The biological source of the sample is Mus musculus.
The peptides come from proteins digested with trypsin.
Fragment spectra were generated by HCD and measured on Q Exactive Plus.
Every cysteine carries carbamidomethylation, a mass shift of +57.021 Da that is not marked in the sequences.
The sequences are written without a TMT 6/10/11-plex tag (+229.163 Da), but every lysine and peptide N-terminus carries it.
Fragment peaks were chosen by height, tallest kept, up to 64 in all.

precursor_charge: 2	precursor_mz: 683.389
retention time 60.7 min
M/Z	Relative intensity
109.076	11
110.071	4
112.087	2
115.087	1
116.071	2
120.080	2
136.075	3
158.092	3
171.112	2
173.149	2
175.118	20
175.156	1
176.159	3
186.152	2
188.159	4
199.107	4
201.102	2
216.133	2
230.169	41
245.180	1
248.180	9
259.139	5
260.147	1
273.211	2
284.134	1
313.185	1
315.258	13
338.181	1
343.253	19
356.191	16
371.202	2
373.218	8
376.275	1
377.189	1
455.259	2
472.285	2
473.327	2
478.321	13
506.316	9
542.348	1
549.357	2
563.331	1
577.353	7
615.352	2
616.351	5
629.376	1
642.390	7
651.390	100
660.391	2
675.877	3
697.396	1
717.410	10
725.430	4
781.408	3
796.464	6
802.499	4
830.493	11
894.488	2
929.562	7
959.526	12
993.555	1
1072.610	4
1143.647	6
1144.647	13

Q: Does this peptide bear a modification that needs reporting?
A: Reportable modification: yes; oxidation on M4.

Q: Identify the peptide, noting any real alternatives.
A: LYAM[Oxidation]GLVPTR
Est. probability: 99%
Alternatives: none

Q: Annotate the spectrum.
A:
| m/z | ion |
|---|---|
| 175.12 | y1 +R |
| 373.22 | y3 +PT |
| 472.29 | y4 +V |
| 642.39 | y6 +GL |
| 343.25 | b1 +L |
| 506.32 | b2 +Y |
| 577.35 | b3 +A |
| 781.41 | b5 +M[Oxidation]G |
| 894.49 | b6 +L |
| 993.56 | b7 +V |
| 158.09 | y1-NH3 |
| 259.14 | y2-NH3 |
| 356.19 | y3-NH3 |
| 455.26 | y4-NH3 |
| 313.19 | y6-NH3++ |
| 725.43 | y7-CH4SO |
| 796.46 | y8-CH4SO |
| 959.53 | y9-CH4SO |
| 660.39 | b4-CH4SO |
| 717.41 | b5-CH4SO |
| 830.49 | b6-CH4SO |
| 929.56 | b7-CH4SO |
| 1072.61 | b8-H2O |
| 315.26 | a1 |
| 478.32 | a2 |
| 549.36 | a3 |
| 651.39 | parent-CH4SO++ |
| 112.09 | R-NH3 immonium |
| 136.08 | Y immonium |
| 230.17 | intact tag |

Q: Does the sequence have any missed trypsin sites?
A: The peptide contains none.

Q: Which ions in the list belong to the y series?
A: y1, y3, y4 and y6.

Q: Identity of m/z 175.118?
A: That peak, m/z 175.118, is y1: the last residue (R), charge 1+.

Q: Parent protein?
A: U3 small nucleolar ribonucleoprotein protein IMP3 (Imp3, Q921Y2), residues 83 to 92.